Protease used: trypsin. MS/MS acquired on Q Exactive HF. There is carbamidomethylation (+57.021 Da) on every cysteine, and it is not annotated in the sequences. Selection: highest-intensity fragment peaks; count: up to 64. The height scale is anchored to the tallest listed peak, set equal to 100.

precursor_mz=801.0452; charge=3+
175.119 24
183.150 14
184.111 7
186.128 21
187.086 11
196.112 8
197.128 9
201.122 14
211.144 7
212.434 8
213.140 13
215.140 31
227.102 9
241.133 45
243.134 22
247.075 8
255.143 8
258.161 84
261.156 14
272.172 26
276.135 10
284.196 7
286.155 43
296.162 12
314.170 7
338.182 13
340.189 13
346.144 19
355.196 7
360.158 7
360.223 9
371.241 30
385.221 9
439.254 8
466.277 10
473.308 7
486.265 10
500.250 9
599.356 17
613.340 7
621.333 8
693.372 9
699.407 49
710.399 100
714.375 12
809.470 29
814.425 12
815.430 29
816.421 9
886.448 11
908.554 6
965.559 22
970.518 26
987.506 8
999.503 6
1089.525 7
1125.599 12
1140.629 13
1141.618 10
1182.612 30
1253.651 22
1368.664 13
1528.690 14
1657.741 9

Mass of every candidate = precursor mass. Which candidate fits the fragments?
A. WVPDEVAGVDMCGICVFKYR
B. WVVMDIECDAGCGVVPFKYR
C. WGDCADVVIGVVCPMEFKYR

Final answer: B, WVVMDIECDAGCGVVPFKYR. Series b and y, matched ions: 5 for A, 15 for B and 5 for C.

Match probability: 99%
Peak annotations:
* 175.119 = y1
* 338.182 = y2
* 466.277 = y3
* 613.340 = y4
* 710.399 = y5
* 809.470 = y6
* 965.559 = y8
* 1125.599 = y9
* 1182.612 = y10
* 1253.651 = y11
* 1368.664 = y12
* 1528.690 = y13
* 1657.741 = y14
* 286.155 = b2
* 385.221 = b3
* 693.372 = y5-17
* 258.161 = a2
* 197.128 = int(VP)
* 247.075 = int(MD)
* 346.144 = int(VMD)
* 360.158 = int(MDI)
Likely also present: ELAFGLGVDPEIVNK [z=2] - b2 243.134, y2 261.156, b3 314.170, y3 360.223, y4 473.308, y6 699.407, y7 814.425, y9 970.518, y11 1140.629